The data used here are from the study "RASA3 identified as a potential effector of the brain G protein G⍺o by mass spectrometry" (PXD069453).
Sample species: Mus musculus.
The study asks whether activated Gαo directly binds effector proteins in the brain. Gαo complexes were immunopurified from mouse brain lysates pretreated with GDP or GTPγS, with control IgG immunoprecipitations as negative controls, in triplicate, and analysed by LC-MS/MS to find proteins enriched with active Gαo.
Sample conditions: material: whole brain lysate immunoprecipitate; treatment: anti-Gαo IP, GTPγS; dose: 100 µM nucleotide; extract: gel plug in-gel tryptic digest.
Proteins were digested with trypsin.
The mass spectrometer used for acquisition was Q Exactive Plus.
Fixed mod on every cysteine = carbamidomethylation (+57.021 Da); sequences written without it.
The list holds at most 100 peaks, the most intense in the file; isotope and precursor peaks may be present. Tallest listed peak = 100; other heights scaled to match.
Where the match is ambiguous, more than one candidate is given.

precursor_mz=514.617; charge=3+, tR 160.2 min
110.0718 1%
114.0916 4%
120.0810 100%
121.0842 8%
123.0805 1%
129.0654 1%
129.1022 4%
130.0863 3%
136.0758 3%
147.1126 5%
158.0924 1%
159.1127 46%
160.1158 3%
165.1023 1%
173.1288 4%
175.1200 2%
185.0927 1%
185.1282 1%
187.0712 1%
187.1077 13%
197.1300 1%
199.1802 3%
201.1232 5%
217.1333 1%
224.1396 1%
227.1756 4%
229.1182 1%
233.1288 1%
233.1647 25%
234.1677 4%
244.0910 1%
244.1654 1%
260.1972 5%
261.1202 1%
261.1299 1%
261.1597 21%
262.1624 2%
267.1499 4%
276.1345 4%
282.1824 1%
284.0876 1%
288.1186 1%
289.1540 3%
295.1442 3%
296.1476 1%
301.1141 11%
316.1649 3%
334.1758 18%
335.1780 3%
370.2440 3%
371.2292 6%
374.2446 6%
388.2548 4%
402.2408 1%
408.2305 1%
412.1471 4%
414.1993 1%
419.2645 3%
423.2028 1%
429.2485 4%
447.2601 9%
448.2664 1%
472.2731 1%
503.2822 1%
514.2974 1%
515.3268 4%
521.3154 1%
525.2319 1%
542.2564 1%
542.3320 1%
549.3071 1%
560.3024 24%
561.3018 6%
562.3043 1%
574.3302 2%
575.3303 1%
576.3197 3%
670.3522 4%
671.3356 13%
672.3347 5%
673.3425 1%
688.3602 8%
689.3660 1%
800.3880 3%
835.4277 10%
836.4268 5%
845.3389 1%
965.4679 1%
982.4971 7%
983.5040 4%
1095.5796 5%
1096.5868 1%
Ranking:
* SVFIIFFQGDQLK (confidence 99%)
Modifications: none; Theoretical neutral mass: 1540.8290 Da; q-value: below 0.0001; From protein: V-type proton ATPase 116 kDa subunit a 1 (Atp6v0a1, Q9Z1G4); Species: Mus musculus; Neutral mass: 1540.829 Da; Order not shown by the fragments: S1-V2
Identified fragments: y1 = 147.1126 | y2 = 260.1972 | y3 = 388.2548 | y4 = 503.2822 | y5 = 560.3024 | y6 = 688.3602 | y7 = 835.4277 | y8 = 982.4971 | y9 = 1095.5796 | b2 = 187.1077 | b3 = 334.1758 | b4 = 447.2601 | y1-H2O = 129.1022 | y1-NH3 = 130.0863 | y3-H2O = 370.2440 | y3-NH3 = 371.2292 | y6-H2O = 670.3522 | y6-NH3 = 671.3356 | y8-NH3 = 965.4679 | b3-H2O = 316.1649 | b4-H2O = 429.2485 | b5-H2O = 542.3320 | a2 = 159.1127 | a4 = 419.2645 | int II-CO = 199.1802 | int II = 227.1756 | int FI-CO = 233.1647 | int DQ = 244.0910 | int FI = 261.1597 | int FF-CO = 267.1499 | int FQ = 276.1345 | int FF = 295.1442 | int QGD = 301.1141 | int FII = 374.2446 | int IFF = 408.2305 | int GDQL = 414.1993 | int FFQ = 423.2028 | int FIIF = 521.3154 | immonium F = 120.0810 | immonium F M+1 = 121.0842 | a2 M+1 = 160.1158 | int FI-CO M+1 = 234.1677 | int FI M+1 = 262.1624 | int FF M+1 = 296.1476 | b3 M+1 = 335.1780 | b4 M+1 = 448.2664 | y5 M+1 = 561.3018 | y5 M+2 = 562.3043 | y6-NH3 M+1 = 672.3347 | y6-NH3 M+2 = 673.3425 | y6 M+1 = 689.3660 | y7 M+1 = 836.4268 | y8 M+1 = 983.5040 | y9 M+1 = 1096.5868